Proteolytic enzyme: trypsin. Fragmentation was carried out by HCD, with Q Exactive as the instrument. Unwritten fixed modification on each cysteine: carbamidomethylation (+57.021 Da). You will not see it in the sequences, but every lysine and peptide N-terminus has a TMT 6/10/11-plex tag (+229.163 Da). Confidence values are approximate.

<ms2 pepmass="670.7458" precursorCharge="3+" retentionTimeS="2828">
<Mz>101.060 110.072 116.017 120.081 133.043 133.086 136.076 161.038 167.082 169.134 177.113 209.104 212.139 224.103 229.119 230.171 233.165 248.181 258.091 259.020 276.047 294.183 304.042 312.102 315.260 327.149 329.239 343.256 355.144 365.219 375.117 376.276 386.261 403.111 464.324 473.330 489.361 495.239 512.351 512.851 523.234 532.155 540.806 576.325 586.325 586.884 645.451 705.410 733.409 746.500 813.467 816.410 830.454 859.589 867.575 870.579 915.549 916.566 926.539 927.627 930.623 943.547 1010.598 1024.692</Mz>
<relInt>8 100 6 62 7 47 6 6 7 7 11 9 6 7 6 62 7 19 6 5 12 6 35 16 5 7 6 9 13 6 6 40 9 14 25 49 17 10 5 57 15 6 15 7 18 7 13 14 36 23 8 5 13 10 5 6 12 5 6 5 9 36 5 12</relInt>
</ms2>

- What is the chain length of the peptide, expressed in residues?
  The peptide has 14 residues.

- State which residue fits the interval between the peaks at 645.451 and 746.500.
  The match is threonine (T): gap 101.049, residue mass 101.048.

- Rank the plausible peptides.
  LENFPIHAITGVLK
Confidence: 99%
Other possibilities: none found

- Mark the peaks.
  110.072	Imm-H
120.081	Imm-F
230.171	tag ion
315.260	a1
343.256	b1
376.276	y1
489.361	y2
540.806	b7++
576.325	b8++
645.451	y4
705.410	a4
733.409	b4
746.500	y5
859.589	y6
915.549	a6
930.623	y7
943.547	b6